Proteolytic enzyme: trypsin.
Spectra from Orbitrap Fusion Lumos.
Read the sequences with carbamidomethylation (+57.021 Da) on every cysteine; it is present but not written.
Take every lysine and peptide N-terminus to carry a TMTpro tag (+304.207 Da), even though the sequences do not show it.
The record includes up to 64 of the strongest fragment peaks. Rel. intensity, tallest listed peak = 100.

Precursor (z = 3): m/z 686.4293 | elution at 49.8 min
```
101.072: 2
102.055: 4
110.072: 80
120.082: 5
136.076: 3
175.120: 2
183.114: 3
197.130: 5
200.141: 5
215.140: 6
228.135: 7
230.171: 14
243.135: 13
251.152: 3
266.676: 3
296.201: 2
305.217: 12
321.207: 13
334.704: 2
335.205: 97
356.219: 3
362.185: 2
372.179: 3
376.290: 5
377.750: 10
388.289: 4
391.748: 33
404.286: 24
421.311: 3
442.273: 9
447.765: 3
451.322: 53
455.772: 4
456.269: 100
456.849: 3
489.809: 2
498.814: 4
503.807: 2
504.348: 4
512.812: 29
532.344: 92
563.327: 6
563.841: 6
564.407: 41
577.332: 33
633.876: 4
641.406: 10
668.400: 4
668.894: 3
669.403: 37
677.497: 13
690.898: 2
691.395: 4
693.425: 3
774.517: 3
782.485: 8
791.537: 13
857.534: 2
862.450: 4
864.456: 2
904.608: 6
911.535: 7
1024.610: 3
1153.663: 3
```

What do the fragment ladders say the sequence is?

The 3+ precursor ion, m/z 686.4293, has neutral mass 2056.266 Da.

y ladder, starting at 19.018 for water plus a proton, read from the C-terminus:
y1 451.322: +432.304 = K(+304.21)
y2 564.407: +113.085 = L/I
y3 677.497: +113.090 = L/I
y4 791.537: +114.040 = N
From the final y ion to the full peptide (MH+): 1265.74 = a gap, left open

b series (read from the N-terminus; start 1.007, a proton):
b1 404.286: +403.279 = V with the terminal +304.21
b2 532.344: +128.058 = Q
b3 669.403: +137.059 = H
b4 782.485: +113.082 = L/I
b5 911.535: +129.050 = E
b6 1024.610: +113.075 = L/I
b7 1153.663: +129.053 = E

Between the cleavages of b 1153.663 and y 791.537, by the precursor mass: 113.08 = L/I

Match: VQHLELELNLLK, calculated mass 2056.254 Da. The mass differences alone cannot distinguish L from I.

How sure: confident, 99%
Matched peaks:
| m/z | ion |
|---|---|
| 451.32 | y1 |
| 564.41 | y2 |
| 677.50 | y3 |
| 791.54 | y4 |
| 404.29 | b1 |
| 532.34 | b2 |
| 669.40 | b3 |
| 335.21 | b3(2+) |
| 782.49 | b4 |
| 391.75 | b4(2+) |
| 911.54 | b5 |
| 456.27 | b5(2+) |
| 1024.61 | b6 |
| 512.81 | b6(2+) |
| 1153.66 | b7 |
| 577.33 | b7(2+) |
| 633.88 | b8(2+) |
| 690.90 | b9(2+) |
| 503.81 | b6-18(2+) |
| 376.29 | a1 |
| 504.35 | a2 |
| 641.41 | a3 |
| 200.14 | int(LN-28) |
| 215.14 | int(LE-28) |
| 228.14 | int(LN) |
| 243.14 | int(LE) |
| 251.15 | int(HL) |
| 356.22 | int(LEL) |
| 372.18 | int(ELE) |
| 101.07 | imm Q |
| 102.06 | imm E |
| 110.07 | imm H |
| 305.22 | tag ion |